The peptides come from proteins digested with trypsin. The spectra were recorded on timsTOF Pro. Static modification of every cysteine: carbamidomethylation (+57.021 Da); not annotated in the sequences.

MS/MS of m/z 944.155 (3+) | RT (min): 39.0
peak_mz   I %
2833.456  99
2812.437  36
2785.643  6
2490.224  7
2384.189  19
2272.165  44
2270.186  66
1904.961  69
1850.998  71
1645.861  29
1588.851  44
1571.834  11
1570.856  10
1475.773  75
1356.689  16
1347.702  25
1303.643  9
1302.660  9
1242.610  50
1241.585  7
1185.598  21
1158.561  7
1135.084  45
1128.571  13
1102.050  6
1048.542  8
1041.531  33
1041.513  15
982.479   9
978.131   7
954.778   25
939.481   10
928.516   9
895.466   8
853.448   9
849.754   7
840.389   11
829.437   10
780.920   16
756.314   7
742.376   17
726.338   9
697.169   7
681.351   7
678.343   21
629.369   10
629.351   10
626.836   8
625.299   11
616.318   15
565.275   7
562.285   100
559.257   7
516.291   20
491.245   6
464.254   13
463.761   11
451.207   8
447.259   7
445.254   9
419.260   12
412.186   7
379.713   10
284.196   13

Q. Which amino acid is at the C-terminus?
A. Arginine, symbol R.

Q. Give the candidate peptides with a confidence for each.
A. LLGYDPGQHPVAVQLGGSDPAELAQAAR [secure]

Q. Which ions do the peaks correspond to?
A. 445.254 y4; 516.291 y5; 629.369 y6; 379.713 y7(2+); 829.437 y8; 463.761 y9(2+); 1041.531 y10; 1128.571 y11; 1185.598 y12; 1242.610 y13; 678.343 y14(2+); 742.376 y15(2+); 1135.084 y23(2+); 2384.189 y24; 849.754 y25(3+); 1302.660 y26(2+); 284.196 b3; 447.259 b4; 562.285 b5; 491.245 b9(2+); 1347.702 b13; 1475.773 b14; 1588.851 b15; 1645.861 b16; 895.466 b18(2+); 1904.961 b19; 616.318 b12-NH3(2+); 1570.856 b15-H2O; 1571.834 b15-NH3